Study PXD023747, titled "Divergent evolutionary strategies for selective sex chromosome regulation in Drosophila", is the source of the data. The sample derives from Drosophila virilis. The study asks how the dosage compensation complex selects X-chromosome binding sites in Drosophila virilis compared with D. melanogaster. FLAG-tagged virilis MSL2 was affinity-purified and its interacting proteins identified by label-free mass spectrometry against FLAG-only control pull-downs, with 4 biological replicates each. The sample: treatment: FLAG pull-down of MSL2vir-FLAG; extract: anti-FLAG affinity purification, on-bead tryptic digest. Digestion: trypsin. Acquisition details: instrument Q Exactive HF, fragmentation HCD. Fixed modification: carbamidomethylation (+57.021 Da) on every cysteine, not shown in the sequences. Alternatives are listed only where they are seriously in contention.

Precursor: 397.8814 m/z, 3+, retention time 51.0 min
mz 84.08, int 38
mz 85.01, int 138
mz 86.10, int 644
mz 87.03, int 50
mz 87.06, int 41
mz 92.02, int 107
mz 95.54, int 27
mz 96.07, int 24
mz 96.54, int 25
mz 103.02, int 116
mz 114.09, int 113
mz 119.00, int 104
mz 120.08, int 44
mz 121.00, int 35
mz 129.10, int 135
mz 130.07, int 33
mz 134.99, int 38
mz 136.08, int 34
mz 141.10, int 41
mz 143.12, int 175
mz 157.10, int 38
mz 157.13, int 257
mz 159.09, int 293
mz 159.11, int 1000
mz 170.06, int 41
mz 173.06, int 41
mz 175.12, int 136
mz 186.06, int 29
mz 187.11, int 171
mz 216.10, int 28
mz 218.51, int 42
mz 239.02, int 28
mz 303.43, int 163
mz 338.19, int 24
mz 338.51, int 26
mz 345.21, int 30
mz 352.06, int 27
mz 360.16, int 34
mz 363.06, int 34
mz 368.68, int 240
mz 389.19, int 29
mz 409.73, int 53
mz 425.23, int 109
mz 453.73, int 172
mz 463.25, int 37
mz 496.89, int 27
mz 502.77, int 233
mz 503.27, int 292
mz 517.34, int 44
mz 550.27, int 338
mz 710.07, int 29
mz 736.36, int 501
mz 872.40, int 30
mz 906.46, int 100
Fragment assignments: y1 +R at 175.12; y3 +CK at 463.25; y4 +S at 550.27; y5 +W at 736.36; y5^2+ at 368.68; y6^2+ +I at 425.23; y7 +G at 906.46; y7^2+ at 453.73; y8^2+ +V at 503.27; b2 +SV at 187.11; y5-NH3^2+ at 360.16; a2 at 159.11; internal VG-CO at 129.10; internal VG at 157.10; imm. K-NH3 at 84.08; imm. L/I at 86.10; imm. W at 159.09
Best match: SVVGIWSCKR
Reliability: 99%
Modifications: only the fixed ones
Error: -0.5 ppm
Share of listed intensity explained: 64%
Source protein: 60S ribosomal protein L37a (Dvir\GJ17297, B4LUF1)
Taxon: Drosophila virilis
Neutral mass: 1190.622 Da
Order taken from the database: S1-V2, C8-K9